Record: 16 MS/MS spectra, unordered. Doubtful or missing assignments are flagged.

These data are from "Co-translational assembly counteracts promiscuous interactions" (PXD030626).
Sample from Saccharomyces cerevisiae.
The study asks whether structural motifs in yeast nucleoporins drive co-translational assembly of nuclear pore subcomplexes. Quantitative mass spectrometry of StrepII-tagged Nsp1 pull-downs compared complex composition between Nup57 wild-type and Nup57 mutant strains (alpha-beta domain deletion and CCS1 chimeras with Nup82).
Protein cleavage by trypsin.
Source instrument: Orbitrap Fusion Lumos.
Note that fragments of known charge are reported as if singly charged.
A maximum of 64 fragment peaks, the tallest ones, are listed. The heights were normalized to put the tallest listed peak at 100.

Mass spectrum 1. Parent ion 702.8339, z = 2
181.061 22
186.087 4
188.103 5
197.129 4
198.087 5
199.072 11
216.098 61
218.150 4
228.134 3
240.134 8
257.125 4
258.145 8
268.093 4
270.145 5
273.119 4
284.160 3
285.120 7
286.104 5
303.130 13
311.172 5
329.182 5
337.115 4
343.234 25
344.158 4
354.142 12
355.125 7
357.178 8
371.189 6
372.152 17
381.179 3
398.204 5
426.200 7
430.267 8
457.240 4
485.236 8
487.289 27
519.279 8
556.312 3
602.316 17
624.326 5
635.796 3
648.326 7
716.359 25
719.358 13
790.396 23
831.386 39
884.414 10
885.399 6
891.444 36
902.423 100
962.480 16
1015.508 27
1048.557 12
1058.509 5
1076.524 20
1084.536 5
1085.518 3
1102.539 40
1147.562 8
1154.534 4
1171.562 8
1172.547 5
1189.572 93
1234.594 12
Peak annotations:
a2 188.103
int. PV 197.129
b2-H2O 198.087
b2-NH3 199.072
b2 216.098
int. SPV 284.160
b3-H2O 285.120
b3-NH3 286.104
b3 303.130
y3 343.234
b4-H2O 372.152
y4 430.267
b5-H2O 485.236
y5 487.289
y6 602.316
y7 716.359
y8 831.386
y9-H2O 884.414
y9-NH3 885.399
y9 902.423
y10 1015.508
y11-H2O 1084.536
y11-NH3 1085.518
y11 1102.539
y12-H2O 1171.562
y12-NH3 1172.547
y12 1189.572
Candidates, best first:
- SQSSIADNN(deam)GSPVK (very strong, 99%)
Modified residues: deamidation on N9 | Calculated monoisotopic mass: 1403.6529 Da | Intensity explained: 65% | Protein match: Nucleolar protein NET1 (NET1, P47035)

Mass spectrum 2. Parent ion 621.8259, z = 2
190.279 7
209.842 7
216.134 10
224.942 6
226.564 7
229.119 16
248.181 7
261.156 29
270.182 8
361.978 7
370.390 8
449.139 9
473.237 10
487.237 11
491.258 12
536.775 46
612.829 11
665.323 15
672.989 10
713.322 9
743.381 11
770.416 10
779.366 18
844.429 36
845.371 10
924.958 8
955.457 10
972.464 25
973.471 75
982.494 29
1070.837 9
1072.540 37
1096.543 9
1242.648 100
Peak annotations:
int. VE 229.119
y2 261.156
b3 270.182
y4 473.237
y8++ 487.237
y9++ 536.775
y6 743.381
b7 770.416
y7 844.429
y8-H2O 955.457
y8 973.471
b9 982.494
y9 1072.540
b10 1096.543
precursor 1242.648
Candidates, best first:
- GIVETNRPDNK (very strong, 99%)
Modified residues: none | Calculated monoisotopic mass: 1241.6364 Da | Intensity explained: 69% | Protein match: 26S proteasome regulatory subunit RPN7 (RPN7, Q06103)

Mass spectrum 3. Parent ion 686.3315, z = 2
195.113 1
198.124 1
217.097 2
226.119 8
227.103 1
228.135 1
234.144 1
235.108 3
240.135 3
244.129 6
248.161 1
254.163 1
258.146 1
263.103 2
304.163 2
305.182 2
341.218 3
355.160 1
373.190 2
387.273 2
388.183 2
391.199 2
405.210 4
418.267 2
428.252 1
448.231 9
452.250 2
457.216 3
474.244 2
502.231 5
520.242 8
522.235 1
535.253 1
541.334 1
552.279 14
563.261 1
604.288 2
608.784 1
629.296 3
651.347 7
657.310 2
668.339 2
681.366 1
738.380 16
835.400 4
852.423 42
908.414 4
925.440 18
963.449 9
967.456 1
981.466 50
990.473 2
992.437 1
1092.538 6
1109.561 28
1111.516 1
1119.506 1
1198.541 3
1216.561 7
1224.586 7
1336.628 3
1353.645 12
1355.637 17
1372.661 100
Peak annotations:
a2 235.108
int. KE-H2O 240.135
int. DK 244.129
int. KE 258.146
b2 263.103
y2 304.163
b3-H2O 373.190
y3-NH3 388.183
b3 391.199
y3 405.210
b4-H2O 502.231
b4 520.242
y4-NH3 535.253
y4 552.279
y10-NH3++ 604.288
y5 651.347
y6 738.380
y7-NH3 835.400
y7 852.423
y8-H2O 963.449
b8 967.456
y8 981.466
y9-NH3 1092.538
y9 1109.561
y10 1224.586
Candidates, best first:
- FDKENSVFTER (moderate, 75%)
- something else (very weak, 25%)

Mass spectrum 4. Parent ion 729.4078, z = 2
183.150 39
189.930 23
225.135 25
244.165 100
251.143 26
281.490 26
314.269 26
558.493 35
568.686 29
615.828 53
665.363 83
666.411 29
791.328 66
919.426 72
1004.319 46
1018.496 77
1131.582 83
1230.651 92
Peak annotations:
y11++ 615.828
y12++ 665.363
y7 791.328
y8 919.426
y9 1018.496
y10 1131.582
y11 1230.651
Candidates, best first:
- KVVIVKPHDEGSK, carrying a sodium ion in place of a proton (+21.982 Da) at an undetermined site (strong, 90%)

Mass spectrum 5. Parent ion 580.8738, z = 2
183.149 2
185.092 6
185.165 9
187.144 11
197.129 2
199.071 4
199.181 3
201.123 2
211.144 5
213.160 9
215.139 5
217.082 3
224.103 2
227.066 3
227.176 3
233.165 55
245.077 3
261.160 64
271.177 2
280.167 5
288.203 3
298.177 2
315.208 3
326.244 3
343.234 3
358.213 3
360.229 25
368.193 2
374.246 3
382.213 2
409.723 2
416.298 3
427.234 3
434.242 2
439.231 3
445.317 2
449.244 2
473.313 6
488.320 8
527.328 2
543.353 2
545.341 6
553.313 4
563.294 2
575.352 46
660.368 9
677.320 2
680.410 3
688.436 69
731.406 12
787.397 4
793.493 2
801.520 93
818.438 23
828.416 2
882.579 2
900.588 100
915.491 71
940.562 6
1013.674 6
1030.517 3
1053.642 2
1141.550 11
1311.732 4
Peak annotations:
int. LV-CO 185.165
int. LI-CO 199.181
int. IS 201.123
int. LV 213.160
int. LI 227.176
a2 233.165
b2 261.160
y2-NH3 271.177
y2 288.203
int. LVL 326.244
b3 360.229
a4 445.317
b4 473.313
y4 488.320
y5 575.352
y6 688.436
y7 801.520
y8-H2O 882.579
y8 900.588
y9 1013.674
Candidates, best first:
- FLVLISSLIR (very strong, 99%)
Modified residues: none | Calculated monoisotopic mass: 1159.7329 Da | Intensity explained: 66% | Protein match: Clathrin heavy chain (CHC1, P22137)

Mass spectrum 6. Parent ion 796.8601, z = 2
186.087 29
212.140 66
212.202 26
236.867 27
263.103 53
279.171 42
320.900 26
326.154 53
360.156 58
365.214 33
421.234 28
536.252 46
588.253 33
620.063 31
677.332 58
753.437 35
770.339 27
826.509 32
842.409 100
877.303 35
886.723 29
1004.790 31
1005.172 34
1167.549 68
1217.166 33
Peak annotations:
b2 263.103
y2 279.171
int. PPM 326.154
int. PFD 360.156
int. PMPFD 588.253
int. PFDGFL 677.332
y7 842.409
y10 1167.549
Candidates, best first:
- FDYPPMPFDGFLF (strong, 85%)
- something else (very weak, 15%)
Modified residues: none | Calculated monoisotopic mass: 1591.7057 Da | Intensity explained: 45% | Protein match: Fatty acid synthase subunit beta (FAS1, P07149)

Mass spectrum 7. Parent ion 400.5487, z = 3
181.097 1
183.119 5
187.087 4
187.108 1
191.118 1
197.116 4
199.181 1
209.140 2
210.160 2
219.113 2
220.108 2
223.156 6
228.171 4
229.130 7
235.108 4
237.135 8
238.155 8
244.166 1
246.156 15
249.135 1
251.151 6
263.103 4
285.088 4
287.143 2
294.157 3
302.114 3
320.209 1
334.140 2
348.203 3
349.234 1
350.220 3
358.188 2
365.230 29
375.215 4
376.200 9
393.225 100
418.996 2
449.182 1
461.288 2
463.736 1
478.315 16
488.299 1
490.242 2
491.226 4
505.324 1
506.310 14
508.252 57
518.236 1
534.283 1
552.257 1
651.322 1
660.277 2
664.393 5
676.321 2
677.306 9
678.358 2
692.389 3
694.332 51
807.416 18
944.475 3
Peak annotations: nothing assigned
Candidates, best first: no reliable match

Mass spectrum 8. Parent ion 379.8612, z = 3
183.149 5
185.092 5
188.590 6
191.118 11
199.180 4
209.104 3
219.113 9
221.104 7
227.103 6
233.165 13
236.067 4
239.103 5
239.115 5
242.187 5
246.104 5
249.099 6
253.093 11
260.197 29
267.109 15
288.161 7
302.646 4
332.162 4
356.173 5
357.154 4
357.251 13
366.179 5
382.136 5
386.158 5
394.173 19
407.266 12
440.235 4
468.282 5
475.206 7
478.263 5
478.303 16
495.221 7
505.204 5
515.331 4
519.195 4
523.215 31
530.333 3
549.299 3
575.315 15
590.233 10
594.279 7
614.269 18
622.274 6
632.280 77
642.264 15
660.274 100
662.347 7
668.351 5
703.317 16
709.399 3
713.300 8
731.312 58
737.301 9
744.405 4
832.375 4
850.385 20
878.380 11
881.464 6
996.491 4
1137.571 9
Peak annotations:
int. AF-CO 191.118
int. HA 209.104
int. AF 219.113
b2-H2O 239.103
int. HE-CO 239.115
y2-H2O 242.187
int. HE-H2O 249.099
int. DH 253.093
y2 260.197
int. HE 267.109
int. HAF 356.173
b6-H2O++ 357.154
a3 366.179
int. DHE 382.136
b3 394.173
y3 407.266
int. HEHA 475.206
y4 478.303
a4 495.221
b4-H2O 505.204
int. DHEH 519.195
b4 523.215
a5 632.280
b5-H2O 642.264
b5 660.274
a6 703.317
b6-H2O 713.300
b6 731.312
y6 744.405
a7 850.385
b7 878.380
y7 881.464
y8 996.491
precursor 1137.571
Candidates, best first:
- (fo)-LDHEHAFIK (strong, 90%)
Modified residues: formylation on the N-terminus | Calculated monoisotopic mass: 1136.5615 Da | Intensity explained: 74% | Protein match: Coatomer subunit epsilon (SEC28, P40509)

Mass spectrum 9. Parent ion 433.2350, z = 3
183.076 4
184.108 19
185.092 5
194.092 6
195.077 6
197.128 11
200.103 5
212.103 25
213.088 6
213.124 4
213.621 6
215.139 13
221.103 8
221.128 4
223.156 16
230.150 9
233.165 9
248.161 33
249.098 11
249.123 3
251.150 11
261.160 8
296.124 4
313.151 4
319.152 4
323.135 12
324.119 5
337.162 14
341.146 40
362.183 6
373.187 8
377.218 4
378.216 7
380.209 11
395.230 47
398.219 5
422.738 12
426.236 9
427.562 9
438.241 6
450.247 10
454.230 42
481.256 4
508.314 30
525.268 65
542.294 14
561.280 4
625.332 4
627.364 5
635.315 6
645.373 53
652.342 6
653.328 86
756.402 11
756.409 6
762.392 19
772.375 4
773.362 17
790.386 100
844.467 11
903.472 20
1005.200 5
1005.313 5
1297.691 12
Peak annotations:
a2 184.108
int. T(-h2o)E-CO 185.092
b2-H2O 194.092
b2-NH3 195.077
int. AQ 200.103
b2 212.103
int. T(-h2o)E 213.088
int. FT-CO 221.128
int. HI-CO 223.156
y2-H2O 230.150
int. IF-CO 233.165
y2 248.161
int. FT 249.123
int. HI 251.150
int. IF 261.160
a3 313.151
b3-H2O 323.135
b3-NH3 324.119
int. AQH 337.162
b3 341.146
y3-H2O 377.218
y6-H2O++ 378.216
y3 395.230
int. HIF 398.219
y7++ 422.738
a4 426.236
precursor-NH3+++ 427.562
int. IAQH 450.247
b4 454.230
y4 508.314
b5 525.268
a6 625.332
y5-H2O 627.364
b6-H2O 635.315
y5 645.373
b6 653.328
y6-NH3 756.402
a7 762.392
b7-H2O 772.375
b7-NH3 773.362
b7 790.386
y7 844.467
b8 903.472
precursor 1297.691
Candidates, best first:
- QT(-h2o)EIAQHIFTK (strong, 85%)
- something else (very weak, 15%)
Modified residues: dehydration on T2 | Calculated monoisotopic mass: 1296.6826 Da | Intensity explained: 86% | Protein match: Methionine--tRNA ligase, cytoplasmic (MES1, P00958)

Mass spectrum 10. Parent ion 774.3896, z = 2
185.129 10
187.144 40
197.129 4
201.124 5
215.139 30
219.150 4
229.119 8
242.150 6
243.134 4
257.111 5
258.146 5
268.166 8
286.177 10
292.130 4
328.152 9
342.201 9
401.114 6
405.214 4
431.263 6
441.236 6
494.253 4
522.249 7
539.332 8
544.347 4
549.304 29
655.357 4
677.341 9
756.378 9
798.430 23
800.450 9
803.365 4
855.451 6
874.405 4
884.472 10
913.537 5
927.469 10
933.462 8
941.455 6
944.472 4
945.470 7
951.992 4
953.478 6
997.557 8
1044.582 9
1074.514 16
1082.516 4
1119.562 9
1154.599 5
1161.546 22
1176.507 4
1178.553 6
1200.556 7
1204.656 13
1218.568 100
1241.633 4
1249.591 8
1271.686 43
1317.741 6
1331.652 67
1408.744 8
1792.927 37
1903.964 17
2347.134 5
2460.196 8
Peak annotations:
y7 798.430
y8 927.469
b9 945.470
y10 1154.599
y11 1241.633
Candidates, best first:
- SAFSNLEPVWGPSR isolated at M+1 (weak, 45%)
- something else (weak, 55%)

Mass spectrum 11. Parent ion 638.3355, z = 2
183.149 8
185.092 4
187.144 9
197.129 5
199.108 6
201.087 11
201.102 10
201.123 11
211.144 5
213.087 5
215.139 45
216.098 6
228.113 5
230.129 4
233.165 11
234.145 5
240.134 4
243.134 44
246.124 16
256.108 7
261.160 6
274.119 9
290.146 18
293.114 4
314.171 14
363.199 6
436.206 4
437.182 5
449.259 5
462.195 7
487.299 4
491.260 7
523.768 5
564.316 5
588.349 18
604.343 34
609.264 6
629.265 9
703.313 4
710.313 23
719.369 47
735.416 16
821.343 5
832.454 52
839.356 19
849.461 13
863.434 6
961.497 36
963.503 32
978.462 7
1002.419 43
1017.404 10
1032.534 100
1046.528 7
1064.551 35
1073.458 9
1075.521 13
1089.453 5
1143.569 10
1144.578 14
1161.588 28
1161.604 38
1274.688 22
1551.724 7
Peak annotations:
int. EA 201.087
a2 215.139
b2 243.134
b3 314.171
y3 363.199
y4 491.260
y5 604.343
y6 719.369
y7 832.454
y8 961.497
y9 1032.534
y10-H2O 1143.569
y10-H2O isotope 1144.578
y10 1161.588
Candidates, best first:
- LEAELDLQTSR isolated at M+1 (very strong, 99%)
Modified residues: none | Calculated monoisotopic mass: 1273.6514 Da | Intensity explained: 45% | Protein match: Golgin IMH1 (IMH1, Q06704)

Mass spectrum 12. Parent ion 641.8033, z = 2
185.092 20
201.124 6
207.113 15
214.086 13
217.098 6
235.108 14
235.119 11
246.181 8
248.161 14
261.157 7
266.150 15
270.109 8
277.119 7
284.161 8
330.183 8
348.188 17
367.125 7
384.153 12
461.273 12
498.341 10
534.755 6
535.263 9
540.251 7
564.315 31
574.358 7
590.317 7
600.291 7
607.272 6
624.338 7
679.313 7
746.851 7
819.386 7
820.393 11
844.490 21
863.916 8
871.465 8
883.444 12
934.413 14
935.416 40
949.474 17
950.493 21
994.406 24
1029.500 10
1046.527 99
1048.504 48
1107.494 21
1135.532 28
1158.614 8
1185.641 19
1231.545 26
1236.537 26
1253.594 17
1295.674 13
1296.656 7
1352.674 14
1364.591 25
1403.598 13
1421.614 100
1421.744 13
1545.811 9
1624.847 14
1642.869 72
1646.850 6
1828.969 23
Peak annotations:
a2 207.113
b2-H2O 217.098
b2 235.108
y2 261.157
b3-H2O 330.183
b3 348.188
y4 461.273
y5 590.317
y7 819.386
y7 isotope 820.393
b8 934.413
b8 isotope 935.416
Candidates, best first:
- FSLDNDEISNK isolated at M+1 (strong, 90%)
Modified residues: none | Calculated monoisotopic mass: 1280.5885 Da | Intensity explained: 14% | Protein match: E3 ubiquitin-protein ligase UBR2 (UBR2, Q07963)

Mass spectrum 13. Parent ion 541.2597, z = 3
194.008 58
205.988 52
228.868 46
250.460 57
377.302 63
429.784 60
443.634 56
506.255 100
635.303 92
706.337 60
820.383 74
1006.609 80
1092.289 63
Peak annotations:
y5 506.255
y6 635.303
y7 706.337
y8 820.383
Candidates, best first:
- QKFPNDANAESASNK isolated at M+1 (strong, 90%)
Modified residues: none | Calculated monoisotopic mass: 1619.7540 Da | Intensity explained: 38% | Protein match: Kexin (KEX2, P13134)

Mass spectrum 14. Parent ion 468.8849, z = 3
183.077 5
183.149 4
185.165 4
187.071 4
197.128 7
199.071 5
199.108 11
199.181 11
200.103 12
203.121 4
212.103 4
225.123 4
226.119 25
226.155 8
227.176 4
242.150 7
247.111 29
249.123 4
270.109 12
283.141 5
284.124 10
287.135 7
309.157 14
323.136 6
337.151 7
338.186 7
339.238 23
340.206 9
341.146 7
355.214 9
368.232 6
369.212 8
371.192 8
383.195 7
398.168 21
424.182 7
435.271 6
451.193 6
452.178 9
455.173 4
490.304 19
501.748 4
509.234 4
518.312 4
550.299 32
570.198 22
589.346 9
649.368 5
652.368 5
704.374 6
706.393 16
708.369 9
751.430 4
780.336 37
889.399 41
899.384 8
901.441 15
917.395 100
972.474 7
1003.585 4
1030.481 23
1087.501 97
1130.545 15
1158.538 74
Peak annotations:
b2 187.071
int. GAP 226.119
int. IGA 242.150
y2 247.111
b4 455.173
int. PLHIG 518.312
b5 570.198
int. PLHIGA 589.346
b7 780.336
a8 889.399
b8-H2O 899.384
b8 917.395
b9 1030.481
b10 1087.501
a11 1130.545
b11 1158.538
Candidates, best first:
- ADMHDPLHIGAPM (very strong, 99%)
Modified residues: none | Calculated monoisotopic mass: 1403.6326 Da | Intensity explained: 55% | Protein match: Pyruvate carboxylase 1 (PYC1, P11154)

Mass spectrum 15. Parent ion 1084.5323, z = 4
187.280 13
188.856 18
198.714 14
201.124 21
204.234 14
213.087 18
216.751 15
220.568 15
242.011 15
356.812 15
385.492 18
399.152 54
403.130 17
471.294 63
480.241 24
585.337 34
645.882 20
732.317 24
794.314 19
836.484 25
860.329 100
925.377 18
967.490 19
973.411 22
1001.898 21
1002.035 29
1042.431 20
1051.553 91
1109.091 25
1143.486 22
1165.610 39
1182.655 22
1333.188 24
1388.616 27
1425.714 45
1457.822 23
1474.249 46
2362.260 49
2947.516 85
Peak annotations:
b2 201.124
int. PD 213.087
int. PDAD 399.152
y4 471.294
y5 585.337
b8 860.329
b9 973.411
b10-H2O 1042.431
y9 1051.553
b11-H2O 1143.486
y10 1165.610
b13 1388.616
y12 1425.714
y20 2362.260
Candidates, best first:
- ISDNAEDDISTVQPDADSVFILSYSIIM(ox)LNTDLHNPQVK isolated at M+1 (moderate, 80%)
- ISDNAEDDISTVQPDADSVFILSYSIIM(ox)LN(deam)TDLHNPQVK (very weak, 5%)
- something else (very weak, 15%)
Protein match: ARF guanine-nucleotide exchange factor 2 (GEA2, P39993)

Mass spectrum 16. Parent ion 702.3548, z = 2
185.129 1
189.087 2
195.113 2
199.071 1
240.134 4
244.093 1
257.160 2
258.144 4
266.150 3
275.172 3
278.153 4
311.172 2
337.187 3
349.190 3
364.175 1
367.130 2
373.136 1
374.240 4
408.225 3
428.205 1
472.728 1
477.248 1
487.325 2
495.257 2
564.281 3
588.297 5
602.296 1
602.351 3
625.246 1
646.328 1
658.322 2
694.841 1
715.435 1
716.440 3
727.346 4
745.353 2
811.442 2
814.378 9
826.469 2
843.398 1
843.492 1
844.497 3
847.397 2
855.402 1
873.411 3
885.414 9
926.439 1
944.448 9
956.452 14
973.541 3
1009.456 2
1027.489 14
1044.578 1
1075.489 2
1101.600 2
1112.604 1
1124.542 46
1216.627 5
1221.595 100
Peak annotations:
b2 189.087
y2-H2O 257.160
y2-NH3 258.144
y2 275.172
y3 374.240
y4 487.325
y5 602.351
y6 715.435
y7-NH3 826.469
y7 843.492
Candidates, best first:
- STN(deam)GAEQLDIVQK (strong, 90%)
Modified residues: deamidation on N3 | Calculated monoisotopic mass: 1402.6940 Da | Intensity explained: 8% | Protein match: ARF guanine-nucleotide exchange factor 2 (GEA2, P39993)